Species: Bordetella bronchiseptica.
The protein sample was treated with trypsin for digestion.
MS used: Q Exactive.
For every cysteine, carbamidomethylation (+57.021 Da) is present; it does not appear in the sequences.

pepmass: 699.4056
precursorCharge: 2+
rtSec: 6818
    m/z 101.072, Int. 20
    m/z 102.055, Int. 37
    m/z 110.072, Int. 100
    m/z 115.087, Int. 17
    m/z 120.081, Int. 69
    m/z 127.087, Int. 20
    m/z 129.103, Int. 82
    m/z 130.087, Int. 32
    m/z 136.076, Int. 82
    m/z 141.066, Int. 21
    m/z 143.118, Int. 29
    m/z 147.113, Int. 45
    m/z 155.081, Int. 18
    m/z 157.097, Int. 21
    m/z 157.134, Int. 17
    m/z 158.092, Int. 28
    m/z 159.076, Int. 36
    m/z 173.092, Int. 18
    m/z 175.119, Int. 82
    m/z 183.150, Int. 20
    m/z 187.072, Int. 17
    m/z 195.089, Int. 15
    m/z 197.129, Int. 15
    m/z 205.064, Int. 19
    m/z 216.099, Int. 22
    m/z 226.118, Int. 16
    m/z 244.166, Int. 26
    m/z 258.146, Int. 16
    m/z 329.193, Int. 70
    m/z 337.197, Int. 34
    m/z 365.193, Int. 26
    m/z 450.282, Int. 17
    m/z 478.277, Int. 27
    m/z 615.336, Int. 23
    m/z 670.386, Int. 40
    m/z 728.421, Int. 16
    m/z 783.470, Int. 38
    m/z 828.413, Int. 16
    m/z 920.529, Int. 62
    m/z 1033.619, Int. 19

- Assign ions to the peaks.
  [(175.119, "y1 +R"), (329.193, "y3 +PG"), (670.386, "y6 +VLE"), (783.470, "y7 +I"), (920.529, "y8 +H"), (1033.619, "y9 +L"), (365.193, "b4"), (478.277, "b5 +L"), (615.336, "b6 +H"), (728.421, "b7 +I"), (158.092, "y1-NH3"), (143.118, "a2"), (337.197, "a4"), (450.282, "a5"), (127.087, "PG-CO internal"), (155.081, "PG internal"), (195.089, "GH internal"), (102.055, "imm. E"), (110.072, "imm. H")]

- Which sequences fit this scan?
  GLGHLHIVLEPGR
Confidence: 0.99

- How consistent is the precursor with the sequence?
  Theoretical m/z = 699.4042, thus error = +2.0 ppm.